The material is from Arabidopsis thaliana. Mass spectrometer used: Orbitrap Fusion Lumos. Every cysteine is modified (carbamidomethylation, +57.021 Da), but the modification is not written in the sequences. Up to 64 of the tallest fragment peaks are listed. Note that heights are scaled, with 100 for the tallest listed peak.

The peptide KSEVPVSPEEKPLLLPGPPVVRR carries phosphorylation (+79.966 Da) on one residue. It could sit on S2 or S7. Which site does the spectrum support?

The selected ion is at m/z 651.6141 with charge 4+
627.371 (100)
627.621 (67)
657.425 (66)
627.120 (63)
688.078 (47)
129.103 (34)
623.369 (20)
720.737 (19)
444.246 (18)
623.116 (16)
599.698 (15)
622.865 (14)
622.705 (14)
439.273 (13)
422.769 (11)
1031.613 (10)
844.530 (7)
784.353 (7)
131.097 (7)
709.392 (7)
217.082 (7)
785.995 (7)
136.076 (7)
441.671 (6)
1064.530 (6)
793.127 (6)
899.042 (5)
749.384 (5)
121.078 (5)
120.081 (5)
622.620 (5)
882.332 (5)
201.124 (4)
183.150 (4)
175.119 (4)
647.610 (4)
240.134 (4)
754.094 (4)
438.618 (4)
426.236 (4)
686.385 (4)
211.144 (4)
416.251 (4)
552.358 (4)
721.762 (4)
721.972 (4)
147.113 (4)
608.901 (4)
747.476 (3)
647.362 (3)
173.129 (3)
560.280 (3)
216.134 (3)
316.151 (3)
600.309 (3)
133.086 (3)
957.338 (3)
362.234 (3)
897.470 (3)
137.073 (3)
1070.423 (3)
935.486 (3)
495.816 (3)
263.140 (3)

It is S7, and not S2, that fits b2 at 216.134, b4 at 444.246 and y19+++ at 720.737. The modification lies on S7, hence KSEVPVS[Phospho]PEEKPLLLPGPPVVRR.

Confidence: high, 99%
Ion assignments:
627.371 precursor-H3PO4++++ iso1
627.621 precursor-H3PO4++++ iso2
657.425 y12++
627.120 precursor-H3PO4++++
720.737 y19+++
444.246 b4
599.698 y16+++
439.273 y8++
1031.613 y19-H3PO4++
709.392 b7-H3PO4
785.995 y14++
1064.530 b10-H3PO4
899.042 y16++
175.119 y1
647.610 precursor-NH3++++ iso1
438.618 y12+++
426.236 b4-H2O
416.251 a4
552.358 y10++
608.901 y11++
647.362 precursor-NH3++++
216.134 b2
316.151 internal SEV
362.234 y6++
935.486 b9-H3PO4
495.816 y9++